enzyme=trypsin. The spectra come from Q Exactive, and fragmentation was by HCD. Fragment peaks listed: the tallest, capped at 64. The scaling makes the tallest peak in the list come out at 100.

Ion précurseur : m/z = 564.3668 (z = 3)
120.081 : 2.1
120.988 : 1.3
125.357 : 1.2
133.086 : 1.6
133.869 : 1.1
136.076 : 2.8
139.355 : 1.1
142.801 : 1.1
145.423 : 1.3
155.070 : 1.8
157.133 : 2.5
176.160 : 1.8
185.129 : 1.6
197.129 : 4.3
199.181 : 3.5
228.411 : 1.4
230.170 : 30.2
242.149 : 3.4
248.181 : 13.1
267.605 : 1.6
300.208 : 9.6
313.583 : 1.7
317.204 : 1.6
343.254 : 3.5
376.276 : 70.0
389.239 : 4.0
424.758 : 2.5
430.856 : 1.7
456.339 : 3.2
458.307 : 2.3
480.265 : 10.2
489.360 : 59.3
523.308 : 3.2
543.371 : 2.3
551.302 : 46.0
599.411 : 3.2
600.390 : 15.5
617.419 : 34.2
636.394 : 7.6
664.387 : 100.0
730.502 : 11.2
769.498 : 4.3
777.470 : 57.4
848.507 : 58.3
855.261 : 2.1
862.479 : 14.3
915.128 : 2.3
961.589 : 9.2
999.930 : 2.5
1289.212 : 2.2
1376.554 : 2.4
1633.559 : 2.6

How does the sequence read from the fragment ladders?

Precursor m/z 564.3668 at 3+ works out to 1690.079 Da neutral mass.

y series (read from the C-terminus; start 19.018, water plus a proton):
y1 376.276: +357.258 = K(+229.16)
y2 489.360: +113.084 = L/I
y3 617.419: +128.059 = Q
y4 730.502: +113.083 = L/I
MH+ - last y ion: 960.58 = a gap (residues unknown)

b-ion ladder, read starting at the N-terminus, from a single proton (1.007):
b1 317.204: +316.197 = S with the terminal +229.16
b2 480.265: +163.061 = Y
b3 551.302: +71.037 = A
b4 664.387: +113.085 = L/I
b5 777.470: +113.083 = L/I
b6 848.507: +71.037 = A
b7 961.589: +113.082 = L/I

This spectrum was matched to (tmt)-SYALLALLQLK(tmt), which has a computed mass of 1690.080 Da. The masses do not tell L from I, so that choice is not read from the ladders.

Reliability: very high
Marked peaks:
b4+: 664.387
y1+: 376.276
y2+: 489.360
b6+: 848.507
b5+: 777.470
b3+: 551.302
y3+: 617.419
cleaved tag: 230.170
y3-NH3+: 600.390
y4+: 730.502
b2+: 480.265
b7+: 961.589
a4+: 636.394
LQ internal: 242.149
y3-H2O+: 599.411
a3+: 523.308
imm Y: 136.076
AL-CO internal: 157.133
AL internal: 185.129
b1+: 317.204